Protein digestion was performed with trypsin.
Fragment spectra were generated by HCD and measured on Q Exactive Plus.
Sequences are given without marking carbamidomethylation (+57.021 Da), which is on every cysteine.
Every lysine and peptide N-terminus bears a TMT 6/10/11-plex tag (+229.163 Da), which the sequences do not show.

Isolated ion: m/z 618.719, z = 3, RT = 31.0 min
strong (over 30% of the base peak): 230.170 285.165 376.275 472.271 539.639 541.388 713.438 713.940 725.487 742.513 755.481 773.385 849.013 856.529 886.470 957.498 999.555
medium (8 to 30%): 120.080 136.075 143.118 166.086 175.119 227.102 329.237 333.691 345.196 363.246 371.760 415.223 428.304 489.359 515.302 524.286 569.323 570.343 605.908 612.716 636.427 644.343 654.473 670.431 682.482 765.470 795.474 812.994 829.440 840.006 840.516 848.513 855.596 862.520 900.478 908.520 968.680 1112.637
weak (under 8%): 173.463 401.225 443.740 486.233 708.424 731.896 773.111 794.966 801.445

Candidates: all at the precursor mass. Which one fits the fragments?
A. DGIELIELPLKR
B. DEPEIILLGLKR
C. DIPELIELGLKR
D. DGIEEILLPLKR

D

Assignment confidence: high, 99%
Peak identities: b5 at 773.39, y4 at 742.51, y7(2+) at 541.39, b6 at 886.47, y4-NH3 at 725.49, b7 at 999.56, y11(2+) at 755.48, cleaved tag at 230.17, b4 at 644.34, y1 at 175.12, b11(2+) at 840.52, y5(2+) at 428.30, y5 at 855.60, y4(2+) at 371.76, y6 at 968.68, b1 at 345.20, y8(2+) at 605.91, b8 at 1112.64, b3 at 515.30, y4-NH3(2+) at 363.25, precursor-H2O(3+) at 612.72, y9(2+) at 670.43